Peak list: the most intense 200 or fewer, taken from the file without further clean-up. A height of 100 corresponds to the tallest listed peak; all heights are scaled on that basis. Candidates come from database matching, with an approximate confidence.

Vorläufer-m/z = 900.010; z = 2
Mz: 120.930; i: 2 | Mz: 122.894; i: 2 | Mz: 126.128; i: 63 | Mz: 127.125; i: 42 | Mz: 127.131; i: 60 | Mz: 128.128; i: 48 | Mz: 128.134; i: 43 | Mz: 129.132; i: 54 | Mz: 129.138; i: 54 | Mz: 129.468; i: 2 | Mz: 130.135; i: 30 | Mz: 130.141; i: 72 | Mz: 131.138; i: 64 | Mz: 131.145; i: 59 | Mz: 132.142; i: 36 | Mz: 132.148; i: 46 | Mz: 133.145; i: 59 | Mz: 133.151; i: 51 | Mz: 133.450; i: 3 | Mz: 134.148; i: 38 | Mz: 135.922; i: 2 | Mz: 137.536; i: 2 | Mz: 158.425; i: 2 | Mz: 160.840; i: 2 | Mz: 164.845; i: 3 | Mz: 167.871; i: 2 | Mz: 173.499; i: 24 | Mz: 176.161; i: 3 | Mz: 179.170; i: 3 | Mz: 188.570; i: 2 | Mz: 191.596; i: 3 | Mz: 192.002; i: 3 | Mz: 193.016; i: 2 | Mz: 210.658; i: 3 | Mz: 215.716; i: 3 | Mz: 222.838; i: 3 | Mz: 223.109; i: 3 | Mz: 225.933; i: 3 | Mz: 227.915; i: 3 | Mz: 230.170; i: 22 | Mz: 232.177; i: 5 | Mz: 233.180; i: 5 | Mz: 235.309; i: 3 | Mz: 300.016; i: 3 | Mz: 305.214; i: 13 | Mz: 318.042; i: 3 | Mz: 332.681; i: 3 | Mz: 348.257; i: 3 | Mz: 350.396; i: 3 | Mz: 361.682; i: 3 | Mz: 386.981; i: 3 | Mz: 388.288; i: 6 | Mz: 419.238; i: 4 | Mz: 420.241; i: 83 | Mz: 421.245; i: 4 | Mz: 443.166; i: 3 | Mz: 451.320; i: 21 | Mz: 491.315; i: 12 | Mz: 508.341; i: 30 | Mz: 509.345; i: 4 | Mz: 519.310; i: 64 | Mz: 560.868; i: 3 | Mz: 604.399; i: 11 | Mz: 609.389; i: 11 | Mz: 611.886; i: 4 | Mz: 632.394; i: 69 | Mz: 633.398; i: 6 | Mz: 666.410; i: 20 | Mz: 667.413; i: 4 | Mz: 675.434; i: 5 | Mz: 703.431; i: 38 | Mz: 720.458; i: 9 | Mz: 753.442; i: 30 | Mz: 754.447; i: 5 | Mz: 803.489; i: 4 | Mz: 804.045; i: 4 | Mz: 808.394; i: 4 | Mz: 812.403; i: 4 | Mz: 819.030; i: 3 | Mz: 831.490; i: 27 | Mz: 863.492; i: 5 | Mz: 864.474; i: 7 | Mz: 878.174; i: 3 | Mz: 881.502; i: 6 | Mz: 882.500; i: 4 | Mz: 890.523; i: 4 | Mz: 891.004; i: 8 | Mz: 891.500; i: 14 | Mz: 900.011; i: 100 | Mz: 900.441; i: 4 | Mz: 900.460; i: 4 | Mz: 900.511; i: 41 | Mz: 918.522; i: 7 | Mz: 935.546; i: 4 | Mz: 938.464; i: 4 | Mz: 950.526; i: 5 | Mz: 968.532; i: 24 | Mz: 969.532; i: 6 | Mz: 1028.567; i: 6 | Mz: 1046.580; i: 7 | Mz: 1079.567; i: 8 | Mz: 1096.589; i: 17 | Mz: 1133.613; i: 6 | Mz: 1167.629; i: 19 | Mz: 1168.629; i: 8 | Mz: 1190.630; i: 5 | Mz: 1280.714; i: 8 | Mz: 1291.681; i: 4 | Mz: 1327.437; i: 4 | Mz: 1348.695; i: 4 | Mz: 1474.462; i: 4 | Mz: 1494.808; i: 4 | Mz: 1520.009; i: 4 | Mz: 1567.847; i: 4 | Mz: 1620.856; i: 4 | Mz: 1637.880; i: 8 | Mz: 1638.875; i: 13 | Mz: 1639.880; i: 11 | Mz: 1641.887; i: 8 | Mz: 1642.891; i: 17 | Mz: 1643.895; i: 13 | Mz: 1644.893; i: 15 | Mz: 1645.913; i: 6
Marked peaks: y1 (451.32) | y2 (508.34) | y3 (609.39) | y4 (666.41) | y5 (753.44) | y6 (881.50) | y7 (968.53) | y8 (1096.59) | y9 (1167.63) | y10 (1280.71) | b1 (420.24) | b2 (519.31) | b3 (632.39) | b4 (703.43) | b5 (831.49) | b6 (918.52) | b7 (1046.58) | b8 (1133.61) | b9 (1190.63) | b10 (1291.68) | b11 (1348.70) | y6-18 (863.49) | y6-17 (864.47) | y7-18 (950.53) | y8-17 (1079.57) | b7-18 (1028.57) | a2 (491.32) | a3 (604.40) | a4 (675.43) | a6 (890.52) | precursor-18^2+ (891.00) | precursor-17^2+ (891.50) | precursor^2+ (900.01) | whole tag (305.21) | reporter (126.13) | reporter (127.13) | reporter (127.13) | reporter (128.13) | reporter (128.13) | reporter (129.13) | reporter (129.14) | reporter (130.14) | reporter (130.14) | reporter (131.14) | reporter (131.15) | reporter (132.14) | reporter (132.15) | reporter (133.15) | reporter (133.15) | reporter (134.15) | b1 M+1 (421.25) | y2 M+1 (509.35) | b3 M+1 (633.40) | y4 M+1 (667.41) | y5 M+1 (754.45) | y6 M+1 (882.50) | precursor^2+ M+1 (900.51) | y7 M+1 (969.53) | y9 M+1 (1168.63)
Candidates, best first:
1. (+304.21)-DVIAQSQSGTGK(+304.21) | 0.99
Modifications: a TMTpro tag on the N-terminus and a TMTpro tag on K12
Molecular formula: C64[13C]14H133N17[15N]4O26
Theoretical neutral mass: 1798.0082 Da
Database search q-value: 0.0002
Observed mass: 1798.005 Da

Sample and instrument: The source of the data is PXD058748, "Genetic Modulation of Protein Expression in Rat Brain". Sample organism: Rattus norvegicus. Sample conditions: material: whole brain. Enzyme: trypsin. Fragment spectra were generated by HCD and measured on Orbitrap Fusion.